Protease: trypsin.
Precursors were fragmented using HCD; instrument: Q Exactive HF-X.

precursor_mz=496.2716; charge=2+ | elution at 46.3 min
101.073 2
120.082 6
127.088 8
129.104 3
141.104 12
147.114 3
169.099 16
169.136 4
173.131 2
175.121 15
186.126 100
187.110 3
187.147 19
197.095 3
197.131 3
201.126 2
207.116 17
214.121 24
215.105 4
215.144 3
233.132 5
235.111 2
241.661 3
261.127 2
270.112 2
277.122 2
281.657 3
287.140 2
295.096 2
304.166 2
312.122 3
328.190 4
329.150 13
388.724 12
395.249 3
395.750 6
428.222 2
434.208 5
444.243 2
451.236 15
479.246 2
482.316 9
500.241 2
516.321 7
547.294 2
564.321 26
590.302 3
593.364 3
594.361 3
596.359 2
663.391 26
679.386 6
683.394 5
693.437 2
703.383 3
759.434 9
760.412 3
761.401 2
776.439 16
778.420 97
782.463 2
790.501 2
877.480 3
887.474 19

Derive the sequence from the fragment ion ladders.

Precursor (2+) at m/z 496.2716: neutral mass 990.529 Da.

y series from the C-terminal end, starting value H2O + H+ (19.018):
y1 175.121: +156.103 = R
y2 304.166: +129.045 = E
y3 451.236: +147.070 = F
y4 564.321: +113.085 = L/I
y5 663.391: +99.070 = V
y6 778.420: +115.029 = D
MH+ exceeds the last y ion by 213.12, corresponding to a gap that could be G + R, or N + V

Starting from a proton (1.007), the b series reads from the N-terminus:
b2 214.121: +213.114 = a gap that could be G + R, or N + V
b3 329.150: +115.029 = D
b4 428.222: +99.072 = V

So far the sequence reads {213.114}DVLFER, with masses in place of the unread parts. I and L are not distinguished.

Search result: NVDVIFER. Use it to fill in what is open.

NV weighs 213.111, for the gap of 213.114.
Peptide mass: 990.513 Da (calculated).

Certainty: firm
Assignments:
- a2, 186.126
- y6, 778.420
- y4, 564.321
- y5, 663.391
- b2, 214.121
- y1, 175.121
- y3, 451.236
- b3, 329.150
- immonium F, 120.082
- y3-NH3, 434.208
- int. VD, 215.105
- int. DVI, 328.190
- int. VD-CO, 187.110
- b2-NH3, 197.095
- b3-NH3, 312.122
- y6-H2O, 760.412
- y2, 304.166
- int. FE, 277.122
- y2-NH3, 287.140
- b4, 428.222
- y4-NH3, 547.294
Likely interfering peptide: GKDFAAIVSNPPIR (3+, m/z 495.62): y4 482.316, b6 590.302, y5 596.359, y6 683.394, b7 703.383, y7 782.463